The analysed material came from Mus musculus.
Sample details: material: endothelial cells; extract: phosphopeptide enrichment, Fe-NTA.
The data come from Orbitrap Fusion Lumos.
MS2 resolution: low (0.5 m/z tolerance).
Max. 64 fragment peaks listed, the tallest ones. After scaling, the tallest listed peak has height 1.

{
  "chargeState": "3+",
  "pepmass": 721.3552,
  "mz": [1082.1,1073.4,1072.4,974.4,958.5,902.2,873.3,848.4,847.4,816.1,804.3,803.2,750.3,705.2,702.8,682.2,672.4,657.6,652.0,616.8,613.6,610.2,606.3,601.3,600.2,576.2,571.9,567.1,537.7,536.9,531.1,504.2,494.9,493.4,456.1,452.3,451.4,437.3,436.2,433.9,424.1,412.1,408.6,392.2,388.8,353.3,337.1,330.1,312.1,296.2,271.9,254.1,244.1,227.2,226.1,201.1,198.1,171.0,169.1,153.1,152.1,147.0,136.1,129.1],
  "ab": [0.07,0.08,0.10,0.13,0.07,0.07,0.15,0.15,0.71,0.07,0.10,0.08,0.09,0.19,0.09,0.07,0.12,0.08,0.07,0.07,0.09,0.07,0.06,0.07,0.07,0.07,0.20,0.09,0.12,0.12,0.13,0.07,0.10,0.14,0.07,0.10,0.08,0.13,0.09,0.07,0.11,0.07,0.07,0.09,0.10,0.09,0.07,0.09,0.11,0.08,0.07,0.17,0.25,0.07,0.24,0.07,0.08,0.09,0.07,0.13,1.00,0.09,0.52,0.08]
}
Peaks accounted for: y9 at 847.4; a2 at 226.1; b7-H3PO4 at 705.2; b2 at 254.1; y9 M+1 at 848.4; y5 or b5-H3PO4 at 493.4; y11(2+) or b10-H2O(2+) at 536.9; y9(2+) at 424.1; b8-H3PO4 at 804.3; y11 at 1072.4; y8 at 750.3; b7-H3PO4(2+) at 353.3; y4 at 392.2; y1 at 147.0; b4-H3PO4 at 436.2; b7 at 803.2; b8 at 902.2; y6 at 606.3
Plausible peptides:
* RPLS[+79.9663]GPDVSTPQPGSLTSGTK: 98%
Chemical formula: C88H149N26O35P; Calculated mass: 2161.0416 Da; Matched intensity: 33%; Backbone bonds with an ion: 9 of 20; Source protein: Serine/threonine-protein kinase PAK 4 (Pak4, Q8BTW9); Organism: Mus musculus; Order not fixed by the main ion series: R1-P2, L3-D7, S9-T10, P11-Q12, G14-S15, L16-T17, S18-T20